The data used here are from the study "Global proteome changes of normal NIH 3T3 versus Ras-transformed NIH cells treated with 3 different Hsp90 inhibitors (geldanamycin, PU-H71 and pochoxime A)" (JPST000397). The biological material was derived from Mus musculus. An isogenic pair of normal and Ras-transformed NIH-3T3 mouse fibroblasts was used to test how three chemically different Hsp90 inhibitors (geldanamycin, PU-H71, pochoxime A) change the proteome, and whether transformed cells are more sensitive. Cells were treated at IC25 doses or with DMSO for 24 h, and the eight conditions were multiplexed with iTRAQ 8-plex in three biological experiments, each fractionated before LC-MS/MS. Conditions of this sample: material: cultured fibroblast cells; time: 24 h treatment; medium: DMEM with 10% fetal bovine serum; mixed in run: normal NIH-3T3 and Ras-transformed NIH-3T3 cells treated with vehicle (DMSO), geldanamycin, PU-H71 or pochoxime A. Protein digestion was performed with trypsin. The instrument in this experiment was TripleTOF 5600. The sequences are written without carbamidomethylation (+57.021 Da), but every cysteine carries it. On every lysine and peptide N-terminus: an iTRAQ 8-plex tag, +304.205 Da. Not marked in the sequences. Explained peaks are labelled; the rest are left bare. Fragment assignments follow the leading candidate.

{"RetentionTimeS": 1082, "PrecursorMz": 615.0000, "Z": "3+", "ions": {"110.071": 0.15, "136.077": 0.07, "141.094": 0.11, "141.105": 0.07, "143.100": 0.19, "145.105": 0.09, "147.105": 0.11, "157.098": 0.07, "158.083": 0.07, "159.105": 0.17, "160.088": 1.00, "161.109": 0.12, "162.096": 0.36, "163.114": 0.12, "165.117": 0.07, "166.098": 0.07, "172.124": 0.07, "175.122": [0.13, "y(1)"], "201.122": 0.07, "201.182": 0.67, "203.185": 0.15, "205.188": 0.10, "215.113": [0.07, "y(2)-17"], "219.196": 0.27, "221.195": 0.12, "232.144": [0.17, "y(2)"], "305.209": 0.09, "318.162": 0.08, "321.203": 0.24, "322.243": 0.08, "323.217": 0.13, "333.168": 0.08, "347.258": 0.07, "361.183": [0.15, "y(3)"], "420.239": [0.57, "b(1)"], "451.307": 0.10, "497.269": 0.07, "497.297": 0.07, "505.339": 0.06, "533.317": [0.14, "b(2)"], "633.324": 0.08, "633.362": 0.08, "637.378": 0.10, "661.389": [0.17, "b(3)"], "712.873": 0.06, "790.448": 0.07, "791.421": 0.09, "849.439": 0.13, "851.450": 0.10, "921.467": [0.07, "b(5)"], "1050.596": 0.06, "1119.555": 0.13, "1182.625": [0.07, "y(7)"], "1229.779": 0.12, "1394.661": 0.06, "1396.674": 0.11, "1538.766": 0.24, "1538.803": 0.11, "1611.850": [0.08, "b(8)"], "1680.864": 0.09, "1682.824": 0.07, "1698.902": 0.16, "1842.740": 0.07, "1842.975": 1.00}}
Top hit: DLQEMKEEGR
Conf.: 99%
Molecular formula: C63[13C]14H131N21[15N]2O26S; Calculated monoisotopic mass: 1841.9767 Da; Error: +0.8 ppm; Intensity explained: 16%; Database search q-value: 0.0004; Source protein: Solute carrier family 2, facilitated glucose transporter member 1 (Slc2a1, P17809); Residues: 240-249; Taxon: Mus musculus; Observed mass: 1841.978 Da